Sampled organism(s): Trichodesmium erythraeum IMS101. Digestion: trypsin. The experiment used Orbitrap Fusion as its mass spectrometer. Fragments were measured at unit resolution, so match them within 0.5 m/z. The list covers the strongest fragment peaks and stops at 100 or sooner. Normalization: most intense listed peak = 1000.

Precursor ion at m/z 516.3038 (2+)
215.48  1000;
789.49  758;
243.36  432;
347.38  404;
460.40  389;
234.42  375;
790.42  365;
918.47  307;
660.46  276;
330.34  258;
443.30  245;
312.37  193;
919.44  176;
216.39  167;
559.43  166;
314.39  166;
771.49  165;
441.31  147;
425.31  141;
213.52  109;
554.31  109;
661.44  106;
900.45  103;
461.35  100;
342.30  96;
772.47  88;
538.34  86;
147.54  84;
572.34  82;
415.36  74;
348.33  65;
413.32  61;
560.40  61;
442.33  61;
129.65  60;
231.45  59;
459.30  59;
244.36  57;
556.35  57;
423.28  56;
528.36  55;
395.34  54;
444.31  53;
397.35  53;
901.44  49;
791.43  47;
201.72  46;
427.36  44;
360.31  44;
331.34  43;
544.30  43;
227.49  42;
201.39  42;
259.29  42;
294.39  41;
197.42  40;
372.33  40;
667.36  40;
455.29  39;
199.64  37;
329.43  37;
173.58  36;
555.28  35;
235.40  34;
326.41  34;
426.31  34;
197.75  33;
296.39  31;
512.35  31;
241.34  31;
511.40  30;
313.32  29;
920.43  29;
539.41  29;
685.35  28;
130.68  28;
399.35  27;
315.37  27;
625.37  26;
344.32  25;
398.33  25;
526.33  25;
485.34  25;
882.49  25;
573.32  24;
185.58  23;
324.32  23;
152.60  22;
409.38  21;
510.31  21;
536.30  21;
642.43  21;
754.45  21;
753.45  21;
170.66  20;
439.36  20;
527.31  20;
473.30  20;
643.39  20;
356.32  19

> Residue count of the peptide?
Its length is 9 residues.

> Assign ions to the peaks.
  234.42 y2 +SK
  347.38 y3 +L
  460.40 y4 +L
  559.43 y5 +V
  660.46 y6 +T
  789.49 y7 +E
  918.47 y8 +E
  243.36 b2 +LE
  372.33 b3 +E
  473.30 b4 +T
  572.34 b5 +V
  685.35 b6 +L
  330.34 y3-NH3
  443.30 y4-NH3
  642.43 y6-H2O
  771.49 y7-H2O
  455.29 b4-H2O
  554.31 b5-H2O
  667.36 b6-H2O
  215.48 a2
  344.32 a3
  444.31 y4-NH3 iso1
  461.35 y4 iso1
  555.28 b5-H2O iso1
  560.40 y5 iso1
  573.32 b5 iso1
  661.44 y6 iso1
  772.47 y7-H2O iso1
  790.42 y7 iso1
  919.44 y8 iso1

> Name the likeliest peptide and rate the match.
LEETVLLSK 0.99

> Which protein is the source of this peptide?
5-methyltetrahydropteroyltriglutamate--homocysteine methyltransferase (metE, Q117R7), residues 347 to 355.

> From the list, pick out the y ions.
y2, y3, y4, y5, y6, y7 and y8.